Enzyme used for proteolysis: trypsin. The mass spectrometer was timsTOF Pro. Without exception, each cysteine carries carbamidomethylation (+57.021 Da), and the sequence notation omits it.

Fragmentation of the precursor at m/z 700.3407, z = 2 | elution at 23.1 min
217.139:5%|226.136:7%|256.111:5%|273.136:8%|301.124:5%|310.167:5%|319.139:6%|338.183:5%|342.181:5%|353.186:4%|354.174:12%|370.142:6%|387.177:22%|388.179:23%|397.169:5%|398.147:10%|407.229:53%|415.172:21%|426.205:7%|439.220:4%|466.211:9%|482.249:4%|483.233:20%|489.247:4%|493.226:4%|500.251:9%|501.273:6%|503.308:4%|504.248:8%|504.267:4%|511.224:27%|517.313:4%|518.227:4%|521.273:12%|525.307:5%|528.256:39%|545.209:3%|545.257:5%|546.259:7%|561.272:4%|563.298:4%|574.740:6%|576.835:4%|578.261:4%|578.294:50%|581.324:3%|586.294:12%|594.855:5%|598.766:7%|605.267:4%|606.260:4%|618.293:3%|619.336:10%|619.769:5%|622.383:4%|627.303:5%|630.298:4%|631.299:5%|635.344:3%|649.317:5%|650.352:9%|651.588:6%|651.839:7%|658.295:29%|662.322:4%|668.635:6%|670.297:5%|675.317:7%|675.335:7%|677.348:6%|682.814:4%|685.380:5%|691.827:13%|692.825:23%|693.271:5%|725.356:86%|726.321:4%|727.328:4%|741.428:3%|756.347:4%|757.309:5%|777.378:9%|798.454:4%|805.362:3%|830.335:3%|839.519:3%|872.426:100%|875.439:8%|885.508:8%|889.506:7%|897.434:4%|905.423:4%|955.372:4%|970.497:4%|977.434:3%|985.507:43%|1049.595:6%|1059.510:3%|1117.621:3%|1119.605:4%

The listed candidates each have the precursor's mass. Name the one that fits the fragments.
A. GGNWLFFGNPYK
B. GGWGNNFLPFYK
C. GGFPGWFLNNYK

GGNWLFFGNPYK, listed as A.

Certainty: 99%
Peaks accounted for:
internal-FGN: 319.139
a4: 387.177
b4-18: 397.169
b4-17: 398.147
y3: 407.229
b4: 415.172
y4-17: 504.248
b5-17: 511.224
y4: 521.273
b5: 528.256
y5-17: 561.272
y5: 578.294
y9^2+: 586.294
b6-17: 658.295
b6: 675.317
precursor-17^2+: 691.827
y6: 725.356
b7-17: 805.362
y7: 872.426
y8: 985.507